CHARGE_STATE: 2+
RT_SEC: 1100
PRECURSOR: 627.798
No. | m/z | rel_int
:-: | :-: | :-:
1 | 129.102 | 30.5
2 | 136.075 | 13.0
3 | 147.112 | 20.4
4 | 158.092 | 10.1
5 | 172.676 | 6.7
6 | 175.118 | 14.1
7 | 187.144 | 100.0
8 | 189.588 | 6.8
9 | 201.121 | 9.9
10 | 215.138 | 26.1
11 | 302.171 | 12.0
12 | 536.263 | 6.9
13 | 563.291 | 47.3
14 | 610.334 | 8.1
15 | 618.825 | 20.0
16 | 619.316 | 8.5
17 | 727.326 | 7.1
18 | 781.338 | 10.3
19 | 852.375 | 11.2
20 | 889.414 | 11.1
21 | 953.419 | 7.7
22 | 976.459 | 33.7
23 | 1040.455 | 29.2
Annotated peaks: 147.112 y1 +K, 953.419 y8, 1040.455 y9 +S, 215.138 b2 +TI, 302.171 b3 +S, 129.102 y1-H2O, 976.459 y9-CH4SO, 187.144 a2, 201.121 int. IS
ID: TISVDENTTM(+15.99)K
Match confidence: fairly high
Modifications: oxidation on M10
Formula: C50H87N13O22S
Explained intensity: 60%
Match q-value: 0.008
Neutral mass: 1253.581 Da
Order not shown by the fragments: T1-I2, V4-M10

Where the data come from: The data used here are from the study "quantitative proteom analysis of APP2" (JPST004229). organism=Arabidopsis thaliana. Digestion of the proteins employed trypsin. Fragmentation: HCD; instrument: Orbitrap Exploris 480.